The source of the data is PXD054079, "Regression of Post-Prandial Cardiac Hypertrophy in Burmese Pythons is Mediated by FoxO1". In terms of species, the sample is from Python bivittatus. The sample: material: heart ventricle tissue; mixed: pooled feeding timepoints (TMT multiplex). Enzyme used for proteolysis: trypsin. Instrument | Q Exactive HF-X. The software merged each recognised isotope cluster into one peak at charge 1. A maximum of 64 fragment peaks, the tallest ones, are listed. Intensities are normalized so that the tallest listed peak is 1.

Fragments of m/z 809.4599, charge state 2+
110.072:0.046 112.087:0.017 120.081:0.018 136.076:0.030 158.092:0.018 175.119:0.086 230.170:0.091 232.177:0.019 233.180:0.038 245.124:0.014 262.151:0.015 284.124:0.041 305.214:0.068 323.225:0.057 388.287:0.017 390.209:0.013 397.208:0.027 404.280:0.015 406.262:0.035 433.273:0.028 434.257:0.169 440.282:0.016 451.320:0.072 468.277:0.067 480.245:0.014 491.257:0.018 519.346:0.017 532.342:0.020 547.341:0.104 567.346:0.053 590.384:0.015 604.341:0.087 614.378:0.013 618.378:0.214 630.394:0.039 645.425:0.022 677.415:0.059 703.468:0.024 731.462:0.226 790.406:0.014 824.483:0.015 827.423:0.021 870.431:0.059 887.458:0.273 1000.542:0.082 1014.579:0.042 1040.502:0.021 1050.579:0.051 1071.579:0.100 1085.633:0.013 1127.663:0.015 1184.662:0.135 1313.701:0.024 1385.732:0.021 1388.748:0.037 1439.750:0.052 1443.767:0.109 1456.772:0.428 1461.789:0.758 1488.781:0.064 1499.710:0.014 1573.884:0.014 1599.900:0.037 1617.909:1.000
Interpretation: (+304.21)-ELALPGELTQSR
ID confidence: 99%
Competing matches: none found
Precursor mass error: -0.4 ppm
Bonds covered: 10 of 11
Protein match: Vacuolar protein sorting-associated protein 26A (LOC103068141, A0A9F2N344)
Position in protein: 94-105
Stretches of unproven order: G6-E7
Interpreted peaks: 112.087: imm(R-NH3), 158.092: y(1)-NH3, 175.119: y(1), 245.124: y(2)-NH3, 262.151: y(2), 284.124: PGE internal, 305.214: whole tag, 390.209: y(3), 397.208: LPGE internal, 406.262: a(1), 434.257: b(1), 491.257: y(4), 519.346: a(2), 547.341: b(2), 590.384: a(3), 604.341: y(5), 618.378: b(3), 703.468: a(4), 731.462: b(4), 790.406: y(7), 870.431: y(8)-NH3, 887.458: y(8), 1000.542: y(9), 1014.579: b(7), 1071.579: y(10), 1127.663: b(8), 1184.662: y(11), 1617.909: precursor